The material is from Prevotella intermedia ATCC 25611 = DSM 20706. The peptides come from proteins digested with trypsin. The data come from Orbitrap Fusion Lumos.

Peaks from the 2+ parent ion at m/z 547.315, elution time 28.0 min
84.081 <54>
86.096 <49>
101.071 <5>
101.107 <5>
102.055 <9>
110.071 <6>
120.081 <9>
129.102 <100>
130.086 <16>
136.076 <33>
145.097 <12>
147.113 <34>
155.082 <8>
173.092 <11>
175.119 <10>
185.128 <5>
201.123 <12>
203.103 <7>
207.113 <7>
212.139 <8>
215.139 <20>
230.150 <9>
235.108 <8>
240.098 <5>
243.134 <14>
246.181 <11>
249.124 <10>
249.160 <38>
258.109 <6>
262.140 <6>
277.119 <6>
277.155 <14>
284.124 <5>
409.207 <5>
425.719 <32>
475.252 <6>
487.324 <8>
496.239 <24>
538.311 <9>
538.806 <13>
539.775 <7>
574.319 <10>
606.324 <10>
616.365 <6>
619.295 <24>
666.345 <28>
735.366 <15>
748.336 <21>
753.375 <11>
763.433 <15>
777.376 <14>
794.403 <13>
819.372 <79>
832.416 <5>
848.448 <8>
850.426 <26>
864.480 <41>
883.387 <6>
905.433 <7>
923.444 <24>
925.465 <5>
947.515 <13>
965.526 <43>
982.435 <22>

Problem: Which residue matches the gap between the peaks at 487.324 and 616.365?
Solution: The difference is 129.041, which corresponds to glutamate (E), residue mass 129.043.

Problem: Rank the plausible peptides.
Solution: KTTFEQLVK
ID confidence: very high

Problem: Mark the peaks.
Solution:
imm(K-17) 84.081
imm(L/I) 86.096
imm(Q) 101.071
a1 101.107
imm(E) 102.055
imm(F) 120.081
y1-18 129.102
y1-17 130.086
y1 147.113
b2-18 212.139
b2 230.150
y2 246.181
y4 487.324
precursor-18(2+) 538.311
precursor-17(2+) 538.806
y5 616.365
b6 735.366
y6 763.433
b7 848.448
y7 864.480
b8 947.515
y8 965.526
Probable second peptide in the scan: ATEQGISFDK (2+), giving b2 173.092, y2 262.140, y3 409.207, y4 496.239, y6 666.345, y7 794.403, y8 923.444